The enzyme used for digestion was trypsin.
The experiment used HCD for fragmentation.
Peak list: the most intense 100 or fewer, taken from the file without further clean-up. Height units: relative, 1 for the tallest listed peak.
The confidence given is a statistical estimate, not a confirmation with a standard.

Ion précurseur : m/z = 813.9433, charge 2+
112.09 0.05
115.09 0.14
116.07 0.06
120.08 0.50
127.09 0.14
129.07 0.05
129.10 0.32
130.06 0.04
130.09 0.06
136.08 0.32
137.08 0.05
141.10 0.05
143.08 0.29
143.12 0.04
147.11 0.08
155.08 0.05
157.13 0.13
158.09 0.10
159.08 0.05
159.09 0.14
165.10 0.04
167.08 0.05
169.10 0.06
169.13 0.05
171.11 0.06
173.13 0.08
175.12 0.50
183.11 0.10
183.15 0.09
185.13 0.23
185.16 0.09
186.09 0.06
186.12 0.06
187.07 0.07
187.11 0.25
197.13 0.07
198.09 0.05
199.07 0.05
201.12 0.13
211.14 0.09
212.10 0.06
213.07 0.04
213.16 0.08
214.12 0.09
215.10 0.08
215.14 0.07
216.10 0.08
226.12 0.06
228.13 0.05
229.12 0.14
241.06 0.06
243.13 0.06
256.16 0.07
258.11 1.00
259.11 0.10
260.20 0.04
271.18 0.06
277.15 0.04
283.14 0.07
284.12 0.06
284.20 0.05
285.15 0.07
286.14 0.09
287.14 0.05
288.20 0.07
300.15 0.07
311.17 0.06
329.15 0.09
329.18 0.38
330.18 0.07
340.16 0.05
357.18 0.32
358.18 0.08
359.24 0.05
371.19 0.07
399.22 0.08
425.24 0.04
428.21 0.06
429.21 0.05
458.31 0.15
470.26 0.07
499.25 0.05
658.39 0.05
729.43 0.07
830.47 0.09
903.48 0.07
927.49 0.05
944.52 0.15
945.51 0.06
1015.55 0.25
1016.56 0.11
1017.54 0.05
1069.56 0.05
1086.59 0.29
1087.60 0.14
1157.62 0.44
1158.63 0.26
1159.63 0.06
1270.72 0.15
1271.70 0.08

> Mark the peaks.
| m/z | ion |
|---|---|
| 175.12 | y1+ +R |
| 288.20 | y2+ +L |
| 359.24 | y3+ +A |
| 458.31 | y4+ +V |
| 658.39 | y6+ +AE |
| 729.43 | y7+ +A |
| 830.47 | y8+ +T |
| 944.52 | y9+ +N |
| 1015.55 | y10+ +A |
| 1086.59 | y11+ +A |
| 1157.62 | y12+ +A |
| 1270.72 | y13+ +I |
| 143.08 | b2+ +AA |
| 258.11 | b3+ +D |
| 357.18 | b4+ +V |
| 470.26 | b5+ +I |
| 158.09 | y1-NH3+ |
| 271.18 | y2-NH3+ |
| 927.49 | y9-NH3+ |
| 1069.56 | y11-NH3+ |
| 115.09 | a2+ |
| 329.18 | a4+ |
| 214.12 | internal-AAA |
| 256.16 | internal-IAA |
| 284.20 | internal-VIA |
| 286.14 | internal-ADV |
| 287.14 | internal-ANT |
| 300.15 | internal-AEV |
| 371.19 | internal-AAEV |
| 399.22 | internal-ADVI |
| 112.09 | imm R-NH3 |
| 259.11 | b3+ 13C |
| 330.18 | a4+ 13C |
| 358.18 | b4+ 13C |
| 1016.56 | y10+ 13C |
| 1087.60 | y11+ 13C |
| 1158.63 | y12+ 13C |
| 1159.63 | y12+ 13C2 |

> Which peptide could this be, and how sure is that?
AADVIAAANTAAEVALR
Certainty: 98%
Close rivals: none

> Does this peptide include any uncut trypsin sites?
None present.

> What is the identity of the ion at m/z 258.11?
The ion at m/z 258.11 is b3+, corresponding to the first 3 residues (AAD), charge 1+.